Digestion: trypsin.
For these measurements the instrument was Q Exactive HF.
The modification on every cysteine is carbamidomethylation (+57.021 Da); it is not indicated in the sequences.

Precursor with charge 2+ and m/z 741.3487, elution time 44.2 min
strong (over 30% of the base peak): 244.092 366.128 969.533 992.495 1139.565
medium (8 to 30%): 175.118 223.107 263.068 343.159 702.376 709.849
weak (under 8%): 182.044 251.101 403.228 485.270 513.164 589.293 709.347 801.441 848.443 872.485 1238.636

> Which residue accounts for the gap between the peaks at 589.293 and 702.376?
gap=113.083; residue=leucine or isoleucine (L/I); residue mass=113.084

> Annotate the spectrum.
- y1, 175.12
- a2, 223.11
- b2, 251.10
- int DM(ox), 263.07
- b3, 366.13
- y3, 403.23
- y9 2+, 485.27
- b4, 513.16
- y5, 589.29
- y6, 702.38
- precursor-CH4SO 2+, 709.35
- y7, 801.44
- y8, 872.49
- y9, 969.53

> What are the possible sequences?
SYDM(ox)PAVLADVER
Confidence: 99%